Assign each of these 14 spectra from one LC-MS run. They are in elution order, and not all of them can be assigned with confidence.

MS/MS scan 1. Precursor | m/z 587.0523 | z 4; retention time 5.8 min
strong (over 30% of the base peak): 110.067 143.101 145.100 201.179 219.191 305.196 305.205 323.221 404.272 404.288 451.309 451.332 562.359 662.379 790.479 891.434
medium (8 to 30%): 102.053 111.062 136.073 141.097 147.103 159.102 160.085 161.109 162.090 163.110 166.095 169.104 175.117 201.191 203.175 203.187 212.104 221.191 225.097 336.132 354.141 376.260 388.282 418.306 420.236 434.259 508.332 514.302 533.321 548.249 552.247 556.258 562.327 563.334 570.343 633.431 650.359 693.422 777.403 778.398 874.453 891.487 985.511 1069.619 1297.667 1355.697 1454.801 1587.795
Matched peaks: {"404.288": "b1", "533.321": "b2", "562.359": "y2-NH3", "662.379": "b3", "693.422": "y3", "777.403": "b4", "790.479": "y4", "891.434": "b5", "985.511": "y6-NH3", "1355.697": "y9"}
Best hit: [iTRAQ8plex]-VEEDNVESHPDPNQK[iTRAQ8plex]
Certainty: very high, 99%

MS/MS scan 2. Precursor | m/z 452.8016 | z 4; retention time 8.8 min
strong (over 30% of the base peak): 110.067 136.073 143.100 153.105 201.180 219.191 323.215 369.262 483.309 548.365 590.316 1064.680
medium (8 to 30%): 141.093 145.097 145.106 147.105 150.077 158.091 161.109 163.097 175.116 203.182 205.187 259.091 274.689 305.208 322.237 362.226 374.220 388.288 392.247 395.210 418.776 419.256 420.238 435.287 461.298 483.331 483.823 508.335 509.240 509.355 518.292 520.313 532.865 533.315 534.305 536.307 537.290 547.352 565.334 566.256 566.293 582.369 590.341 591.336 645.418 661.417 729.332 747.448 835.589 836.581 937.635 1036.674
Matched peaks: {"274.689": "y2^2", "323.215": "y3^2", "369.262": "b1^2", "483.309": "b3^2", "548.365": "y2", "645.418": "y3", "836.581": "b2", "937.635": "a3", "1064.680": "b4"}
Best hit: [iTRAQ8plex]-K[iTRAQ8plex]VEVVPPK[iTRAQ8plex]
Certainty: very high, 99%

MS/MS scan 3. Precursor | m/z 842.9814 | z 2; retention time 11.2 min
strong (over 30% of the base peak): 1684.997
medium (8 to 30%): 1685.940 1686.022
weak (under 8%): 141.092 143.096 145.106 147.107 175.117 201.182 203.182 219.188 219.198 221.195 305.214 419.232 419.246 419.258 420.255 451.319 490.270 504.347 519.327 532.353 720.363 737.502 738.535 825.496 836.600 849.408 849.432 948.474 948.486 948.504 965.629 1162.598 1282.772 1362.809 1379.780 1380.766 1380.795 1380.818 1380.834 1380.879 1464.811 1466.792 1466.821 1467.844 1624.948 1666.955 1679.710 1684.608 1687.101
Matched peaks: {"175.117": "y1", "305.214": "cleaved tag", "490.270": "y4", "720.363": "y6", "737.502": "b1", "849.408": "y7", "948.486": "y8", "965.629": "b3", "1282.772": "b6"}
Best hit: [iTRAQ8plex]-K[iTRAQ8plex]VEMVSIDR
Certainty: high, 90%

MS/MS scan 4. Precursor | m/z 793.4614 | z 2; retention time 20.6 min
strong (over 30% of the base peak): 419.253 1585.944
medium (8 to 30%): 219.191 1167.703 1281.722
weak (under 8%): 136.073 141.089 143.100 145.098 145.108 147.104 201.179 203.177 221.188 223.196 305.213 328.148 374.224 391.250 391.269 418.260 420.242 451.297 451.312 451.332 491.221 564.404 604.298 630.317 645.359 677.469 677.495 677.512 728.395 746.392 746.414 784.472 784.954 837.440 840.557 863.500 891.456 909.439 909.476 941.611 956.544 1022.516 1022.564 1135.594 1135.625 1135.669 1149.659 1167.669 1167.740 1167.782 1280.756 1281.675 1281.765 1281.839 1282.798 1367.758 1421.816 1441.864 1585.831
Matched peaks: {"136.073": "immonium Y", "305.213": "cleaved tag", "391.269": "a1", "419.253": "b1", "451.312": "y1", "491.221": "internal PETY", "564.404": "y2", "645.359": "b3", "677.495": "y3", "728.395": "b4-H2O", "746.392": "b4", "784.472": "precursor-H2O^2", "784.954": "precursor-NH3^2", "840.557": "y4", "891.456": "b5-H2O", "909.476": "b5", "941.611": "y5", "1022.564": "b6", "1135.625": "b7", "1167.703": "y7", "1585.944": "precursor"}
Best hit: [iTRAQ8plex]-NPETYILK[iTRAQ8plex]
Certainty: very high, 99%

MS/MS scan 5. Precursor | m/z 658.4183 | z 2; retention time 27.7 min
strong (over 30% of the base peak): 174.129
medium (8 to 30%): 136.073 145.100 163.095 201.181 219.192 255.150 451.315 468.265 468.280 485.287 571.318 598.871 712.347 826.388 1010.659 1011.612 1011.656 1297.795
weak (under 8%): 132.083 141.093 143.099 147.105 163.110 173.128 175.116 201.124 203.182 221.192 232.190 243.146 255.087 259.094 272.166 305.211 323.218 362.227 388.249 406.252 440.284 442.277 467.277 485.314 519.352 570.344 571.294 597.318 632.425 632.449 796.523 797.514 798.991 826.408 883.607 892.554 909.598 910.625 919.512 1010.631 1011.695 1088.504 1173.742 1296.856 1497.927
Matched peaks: {"175.116": "y1", "255.150": "y2-NH3", "305.211": "cleaved tag", "406.252": "b1", "442.277": "y4", "519.352": "b2", "570.344": "y5", "632.425": "b3", "892.554": "y8-NH3", "909.598": "y8"}
Best hit: [iTRAQ8plex]-TILIQGIPR selected as M+1
Certainty: moderate, 75%

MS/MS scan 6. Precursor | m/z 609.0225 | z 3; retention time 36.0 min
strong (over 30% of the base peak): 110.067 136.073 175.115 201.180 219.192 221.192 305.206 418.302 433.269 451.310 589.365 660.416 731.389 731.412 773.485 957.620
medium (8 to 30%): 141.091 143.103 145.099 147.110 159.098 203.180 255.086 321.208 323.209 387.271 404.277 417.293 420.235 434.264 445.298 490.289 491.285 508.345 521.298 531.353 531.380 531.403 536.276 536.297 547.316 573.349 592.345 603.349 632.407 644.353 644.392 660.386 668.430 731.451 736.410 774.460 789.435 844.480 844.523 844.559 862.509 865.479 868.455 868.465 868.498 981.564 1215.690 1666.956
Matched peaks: {"387.271": "y3", "433.269": "b1", "490.289": "b2", "491.285": "y9^2", "589.365": "b3", "603.349": "precursor-NH3^3", "632.407": "a4", "660.386": "b4", "731.412": "y7", "773.485": "b5", "844.523": "b6", "868.465": "y8", "957.620": "b7", "981.564": "y9"}
Best hit: [iTRAQ8plex]-QGVALALHSAADVLR
Certainty: very high, 99%

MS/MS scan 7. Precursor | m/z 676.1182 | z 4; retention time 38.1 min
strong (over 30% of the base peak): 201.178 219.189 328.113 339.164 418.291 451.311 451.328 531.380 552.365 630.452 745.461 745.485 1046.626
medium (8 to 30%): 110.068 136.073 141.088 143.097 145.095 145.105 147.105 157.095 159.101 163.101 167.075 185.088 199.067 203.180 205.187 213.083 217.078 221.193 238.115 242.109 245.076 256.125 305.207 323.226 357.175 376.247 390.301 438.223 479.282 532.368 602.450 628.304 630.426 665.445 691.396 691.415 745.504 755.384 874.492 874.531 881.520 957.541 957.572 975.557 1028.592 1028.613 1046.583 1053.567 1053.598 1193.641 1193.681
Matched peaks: {"157.095": "internal VG", "245.076": "internal DE", "357.175": "internal PSAT", "390.301": "a1", "418.291": "b1", "451.311": "y1", "531.380": "b2", "552.365": "y2", "602.450": "a3", "630.452": "b3", "665.445": "y3", "745.485": "b4", "874.531": "b5", "881.520": "y5", "957.541": "b6-H2O", "975.557": "b6", "1028.592": "b7-H2O", "1046.583": "b7", "1053.567": "y7", "1193.681": "b8"}
Best hit: [iTRAQ8plex]-ILVDETAFPSATVGDSEITK[iTRAQ8plex]
Certainty: very high, 99%

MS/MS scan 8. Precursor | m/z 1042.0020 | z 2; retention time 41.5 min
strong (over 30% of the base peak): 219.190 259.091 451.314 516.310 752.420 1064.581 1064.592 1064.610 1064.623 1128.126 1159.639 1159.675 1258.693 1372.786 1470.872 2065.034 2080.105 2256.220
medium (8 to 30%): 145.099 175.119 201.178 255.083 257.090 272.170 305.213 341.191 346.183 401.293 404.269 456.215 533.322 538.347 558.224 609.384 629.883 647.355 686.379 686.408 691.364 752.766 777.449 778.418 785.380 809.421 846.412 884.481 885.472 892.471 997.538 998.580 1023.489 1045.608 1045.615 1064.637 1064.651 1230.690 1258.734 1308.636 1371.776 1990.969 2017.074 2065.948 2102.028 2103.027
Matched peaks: {"175.119": "y1", "305.213": "cleaved tag", "401.293": "y3", "516.310": "y4", "533.322": "b2", "647.355": "b3", "778.418": "y6", "1023.489": "y8", "1308.636": "y11"}
Best hit: [iTRAQ8plex]-VENQEGVMNFDDILR
Certainty: high, 90%

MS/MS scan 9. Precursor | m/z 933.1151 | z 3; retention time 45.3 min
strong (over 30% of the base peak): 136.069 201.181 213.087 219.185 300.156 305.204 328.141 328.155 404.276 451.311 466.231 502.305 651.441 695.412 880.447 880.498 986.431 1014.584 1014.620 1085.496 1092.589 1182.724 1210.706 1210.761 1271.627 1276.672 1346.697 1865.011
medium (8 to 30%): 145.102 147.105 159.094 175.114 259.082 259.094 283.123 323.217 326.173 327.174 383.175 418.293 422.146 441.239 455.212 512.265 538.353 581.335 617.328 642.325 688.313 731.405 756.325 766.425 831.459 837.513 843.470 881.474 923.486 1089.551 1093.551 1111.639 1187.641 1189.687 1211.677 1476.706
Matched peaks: {"512.265": "y4", "581.335": "b2", "756.325": "y6", "986.431": "y8", "1085.496": "y9", "1187.641": "b8-H2O", "1271.627": "y11", "1276.672": "b9"}
Best hit: [iTRAQ8plex]-EFLGEPDLASYSVVMVDEAHER
Certainty: high, 90%

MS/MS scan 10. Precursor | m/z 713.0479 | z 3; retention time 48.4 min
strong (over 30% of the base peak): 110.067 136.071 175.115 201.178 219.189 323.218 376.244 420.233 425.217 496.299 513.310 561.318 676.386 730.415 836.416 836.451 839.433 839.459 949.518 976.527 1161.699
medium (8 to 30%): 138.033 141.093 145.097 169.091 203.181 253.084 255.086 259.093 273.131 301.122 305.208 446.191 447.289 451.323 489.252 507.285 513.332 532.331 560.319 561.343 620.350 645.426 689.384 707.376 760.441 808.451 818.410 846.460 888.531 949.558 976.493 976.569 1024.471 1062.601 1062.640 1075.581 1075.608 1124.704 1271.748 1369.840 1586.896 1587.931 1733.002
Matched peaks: {"175.115": "y1", "305.208": "cleaved tag", "420.233": "b1", "489.252": "b2-H2O", "513.310": "y5", "620.350": "b3", "676.386": "y6", "689.384": "b4-H2O", "707.376": "b4", "818.410": "b5-H2O", "836.416": "b5", "839.433": "y7", "949.518": "b6", "976.493": "y8", "1062.601": "b7", "1075.581": "y9"}
Best hit: [iTRAQ8plex]-DSLSEILVHYYPLAGR
Certainty: very high, 99%

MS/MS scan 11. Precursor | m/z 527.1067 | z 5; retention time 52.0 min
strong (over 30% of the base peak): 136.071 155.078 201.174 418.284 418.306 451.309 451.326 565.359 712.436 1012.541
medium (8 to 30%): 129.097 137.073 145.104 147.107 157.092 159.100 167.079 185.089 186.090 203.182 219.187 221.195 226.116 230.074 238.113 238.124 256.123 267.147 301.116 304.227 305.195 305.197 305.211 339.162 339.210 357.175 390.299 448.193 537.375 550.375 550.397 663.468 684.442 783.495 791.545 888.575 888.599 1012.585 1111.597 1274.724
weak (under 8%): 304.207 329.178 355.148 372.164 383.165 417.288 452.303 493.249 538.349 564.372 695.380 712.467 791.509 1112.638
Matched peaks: {"301.116": "internal AND", "305.211": "cleaved tag", "357.175": "internal PSAT", "390.299": "a1", "451.326": "y1", "537.375": "a2", "550.397": "y2", "565.359": "b2", "663.468": "y3", "684.442": "a3", "712.436": "b3", "791.545": "y5", "888.575": "y6", "1012.541": "b6", "1111.597": "b7"}
Best hit: [iTRAQ8plex]-IFFANDVYLPSATPGALVK[iTRAQ8plex]
Certainty: very high, 99%

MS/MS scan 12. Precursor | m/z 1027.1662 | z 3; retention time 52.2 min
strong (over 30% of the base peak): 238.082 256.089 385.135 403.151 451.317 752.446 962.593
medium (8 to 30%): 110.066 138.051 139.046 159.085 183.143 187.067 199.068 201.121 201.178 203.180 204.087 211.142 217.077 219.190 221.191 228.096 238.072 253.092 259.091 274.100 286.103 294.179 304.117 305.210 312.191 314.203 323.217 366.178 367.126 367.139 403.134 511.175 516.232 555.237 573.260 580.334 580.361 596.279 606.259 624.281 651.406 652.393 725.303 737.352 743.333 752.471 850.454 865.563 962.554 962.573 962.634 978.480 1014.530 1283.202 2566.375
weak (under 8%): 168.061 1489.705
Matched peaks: {"256.089": "b3-H2O", "274.100": "b3", "294.179": "internal PIT-H2O", "312.191": "internal PIT", "366.178": "internal LHD", "385.135": "b4-H2O", "403.151": "b4", "451.317": "y1", "511.175": "internal HDEE", "516.232": "b5", "555.237": "b6-H2O", "573.260": "b6", "580.361": "y2", "651.406": "y3", "752.446": "y4", "962.573": "y6"}
Best hit: [Acetyl]-GSSELGC[Carbamidomethyl]TYASLILHDEEIPITAEK[iTRAQ8plex]
Certainty: high, 90%

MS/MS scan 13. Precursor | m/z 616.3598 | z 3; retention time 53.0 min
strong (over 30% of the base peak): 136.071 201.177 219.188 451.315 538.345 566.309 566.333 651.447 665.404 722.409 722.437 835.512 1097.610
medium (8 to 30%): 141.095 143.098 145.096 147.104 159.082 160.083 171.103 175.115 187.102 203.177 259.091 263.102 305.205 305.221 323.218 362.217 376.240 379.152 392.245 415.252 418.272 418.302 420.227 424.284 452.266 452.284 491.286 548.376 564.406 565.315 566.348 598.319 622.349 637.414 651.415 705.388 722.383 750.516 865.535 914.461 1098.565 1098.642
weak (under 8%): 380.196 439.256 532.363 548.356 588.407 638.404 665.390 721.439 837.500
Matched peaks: {"424.284": "a1", "451.315": "y1", "452.284": "b1", "538.345": "y2", "566.333": "b2", "637.414": "a3", "651.447": "y3", "665.390": "b3", "705.388": "b4-NH3", "722.409": "b4", "750.516": "y4", "835.512": "b5", "865.535": "y5", "1097.610": "b7"}
Best hit: [iTRAQ8plex]-FNVGIFDVLSK[iTRAQ8plex]
Certainty: very high, 99%

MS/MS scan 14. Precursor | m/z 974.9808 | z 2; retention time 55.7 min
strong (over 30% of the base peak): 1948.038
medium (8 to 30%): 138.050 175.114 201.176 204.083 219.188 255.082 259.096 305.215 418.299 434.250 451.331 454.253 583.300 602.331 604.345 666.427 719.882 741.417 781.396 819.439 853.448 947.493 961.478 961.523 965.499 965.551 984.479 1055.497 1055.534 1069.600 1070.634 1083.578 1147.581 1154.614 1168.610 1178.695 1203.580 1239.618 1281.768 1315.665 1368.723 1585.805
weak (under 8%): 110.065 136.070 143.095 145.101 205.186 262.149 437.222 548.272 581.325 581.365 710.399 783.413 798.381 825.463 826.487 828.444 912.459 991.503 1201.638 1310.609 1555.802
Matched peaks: {"434.250": "b1", "581.325": "b2", "781.396": "b4", "853.448": "y8", "984.479": "y9", "1055.497": "y10", "1168.610": "y11", "1239.618": "y12"}
Best hit: [iTRAQ8plex]-EFEALAMAAGFQGFR
Certainty: high, 90%

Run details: The specimen is from Arachis hypogaea. The sample: run type: fraction series; material: shell; extract: high-pH reversed-phase peptide fraction; itraq channels: mixed treatment conditions. The proteins were cleaved with trypsin. The mass spectrometer used for acquisition was TripleTOF 5600.